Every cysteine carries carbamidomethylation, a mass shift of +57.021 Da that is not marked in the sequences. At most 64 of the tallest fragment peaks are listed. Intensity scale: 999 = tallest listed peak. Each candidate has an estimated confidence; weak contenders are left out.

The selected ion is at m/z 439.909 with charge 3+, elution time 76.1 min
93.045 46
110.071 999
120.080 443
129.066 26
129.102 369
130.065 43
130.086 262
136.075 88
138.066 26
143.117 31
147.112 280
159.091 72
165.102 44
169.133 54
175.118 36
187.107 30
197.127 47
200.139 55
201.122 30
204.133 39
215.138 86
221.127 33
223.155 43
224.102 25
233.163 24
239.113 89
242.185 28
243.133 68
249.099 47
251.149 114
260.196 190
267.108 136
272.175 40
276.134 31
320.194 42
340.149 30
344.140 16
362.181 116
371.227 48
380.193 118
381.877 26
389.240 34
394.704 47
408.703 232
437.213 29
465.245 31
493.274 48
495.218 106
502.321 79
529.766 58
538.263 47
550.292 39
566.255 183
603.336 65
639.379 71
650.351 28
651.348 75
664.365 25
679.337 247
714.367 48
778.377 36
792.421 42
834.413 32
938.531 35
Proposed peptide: HEIDALHLEIK, very high
Calculated monoisotopic mass: 1316.7089 Da
Intensity explained: 72%
Bond coverage: 9 of 10
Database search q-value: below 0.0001
Neutral mass: 1316.705 Da
Order not fixed by the main ion series: H1-E2
Peak annotations: y1 at 147.112 | y2 at 260.196 | y3 at 389.240 | y4 at 502.321 | y5 at 639.379 | y5²⁺ at 320.194 | y8 at 938.531 | b2 at 267.108 | b3 at 380.193 | b4 at 495.218 | b5 at 566.255 | b6 at 679.337 | b7²⁺ at 408.703 | b8²⁺ at 465.245 | b9²⁺ at 529.766 | y1-H2O at 129.102 | y1-NH3 at 130.086 | y2-H2O at 242.185 | y3-H2O at 371.227 | b2-H2O at 249.099 | b3-H2O at 362.181 | a2 at 239.113 | a5 at 538.263 | a6 at 651.348 | internal EI-CO at 215.138 | internal LH-CO at 223.155 | internal EI at 243.133 | internal LH at 251.149 | internal DALH at 437.213 | internal LHLE at 493.274 | immonium H at 110.071

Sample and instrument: This one is from Mytilus edulis. Sample details: material: digestive gland mitochondria; extract: phosphoprotein enrichment; treatment: hypoxia-reoxygenation (10 min anoxia, 15 min reoxygenation). The protease here was trypsin. Data were collected on Q Exactive.